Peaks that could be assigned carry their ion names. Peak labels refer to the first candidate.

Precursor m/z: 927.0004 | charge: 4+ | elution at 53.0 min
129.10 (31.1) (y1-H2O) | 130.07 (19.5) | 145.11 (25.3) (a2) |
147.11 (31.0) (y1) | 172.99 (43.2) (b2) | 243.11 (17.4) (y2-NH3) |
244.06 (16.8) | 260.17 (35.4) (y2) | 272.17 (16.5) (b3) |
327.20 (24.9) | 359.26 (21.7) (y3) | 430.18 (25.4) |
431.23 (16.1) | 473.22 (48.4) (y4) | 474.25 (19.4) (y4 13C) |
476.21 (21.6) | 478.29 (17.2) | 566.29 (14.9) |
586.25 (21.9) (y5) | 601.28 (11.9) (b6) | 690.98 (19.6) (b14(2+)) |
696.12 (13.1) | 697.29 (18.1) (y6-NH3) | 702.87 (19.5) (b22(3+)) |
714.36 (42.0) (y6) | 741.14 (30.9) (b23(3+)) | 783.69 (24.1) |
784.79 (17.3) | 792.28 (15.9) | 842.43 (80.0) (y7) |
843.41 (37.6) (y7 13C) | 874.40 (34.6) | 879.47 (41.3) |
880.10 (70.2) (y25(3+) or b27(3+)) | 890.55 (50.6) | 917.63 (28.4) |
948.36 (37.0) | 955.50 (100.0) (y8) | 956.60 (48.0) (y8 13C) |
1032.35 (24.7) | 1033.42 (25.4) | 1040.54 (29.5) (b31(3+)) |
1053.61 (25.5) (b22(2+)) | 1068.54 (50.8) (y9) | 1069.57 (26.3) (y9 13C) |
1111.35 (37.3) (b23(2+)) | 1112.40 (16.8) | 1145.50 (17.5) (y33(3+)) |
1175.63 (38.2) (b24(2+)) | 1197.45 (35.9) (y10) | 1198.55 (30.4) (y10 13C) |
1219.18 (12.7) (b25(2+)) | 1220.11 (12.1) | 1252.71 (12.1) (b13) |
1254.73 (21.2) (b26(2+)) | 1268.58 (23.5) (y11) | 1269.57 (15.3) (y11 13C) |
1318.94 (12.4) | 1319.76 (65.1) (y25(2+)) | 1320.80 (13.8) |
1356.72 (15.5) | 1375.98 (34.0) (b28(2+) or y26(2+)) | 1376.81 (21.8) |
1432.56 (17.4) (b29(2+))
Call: TAVSNKPAQGIGKKPATVGNGEDESAELIQQINVLK (99%)
Calculated mass: 3703.9745 Da; Bond coverage: 20 of 35; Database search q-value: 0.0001; Order not shown by the fragments: T1-A2, S4-K6, P7-I11, G12-K13, P15-E22

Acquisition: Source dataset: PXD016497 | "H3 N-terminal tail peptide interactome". Organism: Xenopus laevis. The sample: material: egg extract; extract: biotinylated H3.3 N-terminal tail peptide pull-down, streptavidin beads. The proteins underwent trypsin digestion. The mass spectrometer used was Orbitrap Fusion, with HCD as the fragmentation method. Fragment m/z values are accurate only to about 0.5.